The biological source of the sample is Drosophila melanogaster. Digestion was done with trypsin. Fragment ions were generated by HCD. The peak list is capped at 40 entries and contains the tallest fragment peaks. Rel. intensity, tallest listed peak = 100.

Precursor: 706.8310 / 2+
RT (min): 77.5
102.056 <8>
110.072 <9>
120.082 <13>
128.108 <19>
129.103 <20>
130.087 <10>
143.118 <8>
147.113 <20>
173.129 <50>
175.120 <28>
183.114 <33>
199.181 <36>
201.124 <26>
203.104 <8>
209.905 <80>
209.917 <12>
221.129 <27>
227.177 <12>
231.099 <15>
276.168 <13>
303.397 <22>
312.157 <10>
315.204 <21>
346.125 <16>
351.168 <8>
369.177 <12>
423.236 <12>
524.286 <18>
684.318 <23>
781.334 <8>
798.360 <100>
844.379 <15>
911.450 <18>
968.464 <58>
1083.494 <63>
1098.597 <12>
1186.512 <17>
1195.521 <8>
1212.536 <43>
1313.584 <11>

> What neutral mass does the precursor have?
Evaluating 2 × (m/z − 1.00728) gives 1411.647 Da.

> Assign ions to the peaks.
102.056 → immonium E
120.082 → immonium F
173.129 → a2+
175.120 → y1+
183.114 → b2-H2O+
201.124 → b2+
203.104 → TE-CO internal
231.099 → TE internal
276.168 → y2+
312.157 → b3-H2O+
346.125 → TED internal
423.236 → y3+
524.286 → y4+
684.318 → y5+
781.334 → y6-NH3+
798.360 → y6+
911.450 → y7+
968.464 → y8+
1083.494 → y9+
1195.521 → y10-NH3+
1212.536 → y10+
1313.584 → y11+

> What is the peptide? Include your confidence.
VTEDGINC(+57.02)TFTR, probability 0.99

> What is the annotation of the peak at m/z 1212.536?
mz=1212.536; ion=y10+; description=the last 10 residues (EDGINCTFTR), charge 1+

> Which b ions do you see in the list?
b2.

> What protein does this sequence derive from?
Poly(A) RNA polymerase, mitochondrial (MTPAP, O46102), residues 402 to 413.